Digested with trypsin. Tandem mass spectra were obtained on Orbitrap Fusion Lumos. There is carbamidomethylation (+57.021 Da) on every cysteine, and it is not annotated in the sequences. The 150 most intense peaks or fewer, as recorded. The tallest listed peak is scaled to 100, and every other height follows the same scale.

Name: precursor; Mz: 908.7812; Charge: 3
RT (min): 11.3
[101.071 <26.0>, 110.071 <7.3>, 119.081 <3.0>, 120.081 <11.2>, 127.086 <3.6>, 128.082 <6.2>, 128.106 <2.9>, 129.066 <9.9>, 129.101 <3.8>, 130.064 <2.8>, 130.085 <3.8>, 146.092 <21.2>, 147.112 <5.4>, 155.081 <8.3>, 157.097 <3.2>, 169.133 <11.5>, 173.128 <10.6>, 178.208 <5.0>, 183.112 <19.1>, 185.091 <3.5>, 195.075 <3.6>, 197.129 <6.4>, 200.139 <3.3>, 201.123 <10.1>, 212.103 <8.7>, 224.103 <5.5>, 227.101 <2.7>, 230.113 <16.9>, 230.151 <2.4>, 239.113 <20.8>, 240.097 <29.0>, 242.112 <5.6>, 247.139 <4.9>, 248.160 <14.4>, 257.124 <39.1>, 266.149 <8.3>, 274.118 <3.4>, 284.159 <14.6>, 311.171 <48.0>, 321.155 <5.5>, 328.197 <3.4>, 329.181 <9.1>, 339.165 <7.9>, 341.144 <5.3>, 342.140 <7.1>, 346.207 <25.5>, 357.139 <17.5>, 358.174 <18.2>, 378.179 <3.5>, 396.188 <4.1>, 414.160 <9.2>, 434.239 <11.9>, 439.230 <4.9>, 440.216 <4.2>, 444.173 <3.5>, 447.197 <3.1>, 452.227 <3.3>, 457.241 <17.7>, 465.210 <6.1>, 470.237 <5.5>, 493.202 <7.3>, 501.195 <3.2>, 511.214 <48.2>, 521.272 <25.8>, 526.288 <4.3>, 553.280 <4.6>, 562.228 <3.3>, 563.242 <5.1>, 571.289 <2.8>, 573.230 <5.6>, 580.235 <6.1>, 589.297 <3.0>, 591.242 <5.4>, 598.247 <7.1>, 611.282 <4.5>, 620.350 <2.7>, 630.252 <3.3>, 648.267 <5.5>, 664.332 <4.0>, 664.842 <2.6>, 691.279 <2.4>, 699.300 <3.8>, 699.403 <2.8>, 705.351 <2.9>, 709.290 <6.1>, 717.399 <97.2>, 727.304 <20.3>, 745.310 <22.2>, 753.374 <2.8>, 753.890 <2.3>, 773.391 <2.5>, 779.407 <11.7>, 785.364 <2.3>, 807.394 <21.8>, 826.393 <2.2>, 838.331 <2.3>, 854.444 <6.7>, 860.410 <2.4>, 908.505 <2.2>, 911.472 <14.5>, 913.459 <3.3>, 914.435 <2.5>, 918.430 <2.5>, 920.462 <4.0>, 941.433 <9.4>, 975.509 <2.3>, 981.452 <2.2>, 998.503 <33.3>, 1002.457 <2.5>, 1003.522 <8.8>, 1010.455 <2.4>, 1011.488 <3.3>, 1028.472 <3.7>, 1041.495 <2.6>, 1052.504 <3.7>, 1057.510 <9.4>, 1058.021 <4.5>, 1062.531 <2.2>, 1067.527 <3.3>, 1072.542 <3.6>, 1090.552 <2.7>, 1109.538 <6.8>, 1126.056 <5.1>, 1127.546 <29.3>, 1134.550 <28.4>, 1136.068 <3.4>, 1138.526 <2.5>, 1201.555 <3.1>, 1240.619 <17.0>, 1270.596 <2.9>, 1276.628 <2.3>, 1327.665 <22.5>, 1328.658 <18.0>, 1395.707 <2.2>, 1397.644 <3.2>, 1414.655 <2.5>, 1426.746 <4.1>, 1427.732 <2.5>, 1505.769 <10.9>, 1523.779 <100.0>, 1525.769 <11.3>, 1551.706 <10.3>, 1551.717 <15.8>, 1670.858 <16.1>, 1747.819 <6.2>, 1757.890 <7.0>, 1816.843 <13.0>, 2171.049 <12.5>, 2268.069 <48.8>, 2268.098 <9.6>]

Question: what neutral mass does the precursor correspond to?
Subtract 1.00728 from the m/z and multiply the result by 3: 2723.322 Da.

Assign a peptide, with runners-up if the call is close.
VTQQPGPSGDSFPVSLESGHPVSWTK
Conf.: 99%

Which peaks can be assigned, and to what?
101.07 immonium Q; 110.07 immonium H; 120.08 immonium F; 127.09 PG-CO internal; 129.10 y1-H2O; 130.09 y1-NH3; 147.11 y1; 155.08 PG internal; 157.10 PS-CO internal; 169.13 PV-CO internal; 173.13 a2; 183.11 b2-H2O; 185.09 PS internal; 197.13 PV internal; 201.12 b2; 212.10 TQ-H2O internal; 224.10 GPS-H2O internal; 230.11 TQ internal; 230.15 y2-H2O; 242.11 GPS internal; 248.16 y2; 257.12 QQ internal; 266.15 PVS-H2O internal; 274.12 SW internal; 284.16 PVS internal; 311.17 b3-H2O; 329.18 b3; 339.17 PGPS internal; 357.14 PSGD internal; 358.17 TQQ internal; 396.19 PGPSG internal; 434.24 y3; 439.23 b4-H2O; 440.22 b4-NH3; 444.17 PSGDS internal; 457.24 b4; 470.24 PVSW internal; 511.21 PGPSGD internal; 521.27 y4; 526.29 PVSLE internal; 571.29 PVSWT internal; 591.24 PSGDSF internal; 620.35 y5; 664.33 y12^2+; 705.35 y13-NH3^2+; 717.40 y6; 753.89 y14-NH3^2+; 854.44 y7; 911.47 y8; 998.50 y9; 1057.51 y20^2+; 1058.02 y20^2+ 13C; 1109.54 y10-H2O; 1127.55 y10; 1134.55 y22^2+; 1201.56 b12; 1240.62 y11; 1327.67 y12; 1328.66 y12 13C; 1426.75 y13; 1505.77 y14-H2O; 1523.78 y14; 1670.86 y15; 1757.89 y16; 2171.05 y21; 2268.10 y22

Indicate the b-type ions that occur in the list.
b2, b3, b4 and b12.

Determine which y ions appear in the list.
y1, y2, y3, y4, y5, y6, y7, y8, y9, y10, y11, y12, y13, y14, y15, y16, y20, y21 and y22.